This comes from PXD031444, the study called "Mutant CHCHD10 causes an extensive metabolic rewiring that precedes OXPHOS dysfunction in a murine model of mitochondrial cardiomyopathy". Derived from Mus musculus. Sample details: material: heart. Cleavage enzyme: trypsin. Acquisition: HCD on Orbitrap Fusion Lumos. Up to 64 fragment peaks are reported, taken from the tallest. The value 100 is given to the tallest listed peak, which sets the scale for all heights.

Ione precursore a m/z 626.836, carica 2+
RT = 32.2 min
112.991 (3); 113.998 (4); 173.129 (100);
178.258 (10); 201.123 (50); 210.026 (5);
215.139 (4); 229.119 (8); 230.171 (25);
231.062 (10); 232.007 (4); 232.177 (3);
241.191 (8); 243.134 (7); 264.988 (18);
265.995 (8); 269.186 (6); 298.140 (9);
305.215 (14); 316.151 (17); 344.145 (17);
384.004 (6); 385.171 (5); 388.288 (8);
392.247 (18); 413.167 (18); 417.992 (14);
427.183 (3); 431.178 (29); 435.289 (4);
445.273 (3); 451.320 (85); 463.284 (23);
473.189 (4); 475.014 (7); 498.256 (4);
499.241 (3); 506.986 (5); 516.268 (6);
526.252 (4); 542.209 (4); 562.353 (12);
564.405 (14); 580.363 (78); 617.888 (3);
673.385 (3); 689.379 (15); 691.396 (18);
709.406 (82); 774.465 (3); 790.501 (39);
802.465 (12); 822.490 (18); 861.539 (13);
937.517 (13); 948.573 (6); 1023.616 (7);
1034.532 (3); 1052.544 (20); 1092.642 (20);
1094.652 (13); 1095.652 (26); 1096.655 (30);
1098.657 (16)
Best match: SIDDLEEK(+304.21)
Probability: 99%
Bond coverage: 6 of 7
Measured neutral mass: 1251.657 Da
Order not fixed by the main ion series: S1-I2
Marked peaks: 173.129 = a2; 201.123 = b2; 215.139 = int(LE-28); 229.119 = int(ID); 231.062 = int(DD); 243.134 = int(LE); 298.140 = b3-18; 305.215 = tag ion; 316.151 = b3; 344.145 = int(IDD); 413.167 = b4-18; 431.178 = b4; 451.320 = y1; 473.189 = int(DDLE); 526.252 = b5-18; 562.353 = y2-18; 580.363 = y2; 691.396 = y3-18; 709.406 = y3; 822.490 = y4; 937.517 = y5; 1034.532 = y6-18; 1052.544 = y6